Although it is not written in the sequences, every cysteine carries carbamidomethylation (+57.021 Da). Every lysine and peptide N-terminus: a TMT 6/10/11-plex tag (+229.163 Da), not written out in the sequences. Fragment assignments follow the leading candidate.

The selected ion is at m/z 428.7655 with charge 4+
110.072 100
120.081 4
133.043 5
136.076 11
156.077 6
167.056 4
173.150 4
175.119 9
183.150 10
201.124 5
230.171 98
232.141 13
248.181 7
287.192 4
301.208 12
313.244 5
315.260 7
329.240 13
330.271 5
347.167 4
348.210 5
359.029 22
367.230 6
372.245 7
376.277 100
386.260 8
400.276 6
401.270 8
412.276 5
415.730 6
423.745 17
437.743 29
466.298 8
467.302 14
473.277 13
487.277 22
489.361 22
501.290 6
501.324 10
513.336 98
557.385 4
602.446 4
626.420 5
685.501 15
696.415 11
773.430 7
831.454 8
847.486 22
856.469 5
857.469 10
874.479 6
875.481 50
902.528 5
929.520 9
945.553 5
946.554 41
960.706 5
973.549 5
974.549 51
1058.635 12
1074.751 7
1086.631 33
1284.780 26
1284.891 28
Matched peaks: 376.277 y1, 513.336 y2, 626.420 y3, 773.430 b5, 874.479 b6, 437.743 b6(2+), 973.549 b7, 487.277 b7(2+), 1086.631 b8, 856.469 b6-H2O, 945.553 a7, 1058.635 a8, 110.072 immonium H, 133.043 immonium C(cam), 230.171 cleaved tag
Match: RGLCGTVLIHK
Chance of being right: 99%
Could also be: none in contention
Modifications: only the fixed ones; Elemental formula: C70[13C]8H136N20[15N]2O18S; Calculated mass: 1711.0333 Da; Matched intensity: 48%; Bonds covered: 6 of 10; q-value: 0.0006; Source protein: Triokinase/FMN cyclase (TKFC, Q3LXA3); Protein positions: 152-162; Taxon: Homo sapiens; Order taken from the database: R1-G5

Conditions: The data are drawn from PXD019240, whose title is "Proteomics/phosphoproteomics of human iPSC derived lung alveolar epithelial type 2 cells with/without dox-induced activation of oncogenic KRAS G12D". The sample was prepared from Homo sapiens. Sample conditions: strain: iPSC line with NKX2-1 GFP and SFTPC tdTomato reporters; material: iPSC-derived alveolar epithelial type 2 cells; genotype: doxycycline-inducible KRAS G12D in AAVS1; extract: whole proteome; tmt mix: doxycycline vs vehicle. The peptides result from digestion with trypsin. The instrument used was Q Exactive HF-X. Processing: isotope clusters collapsed and converted to charge 1; other peaks left as measured.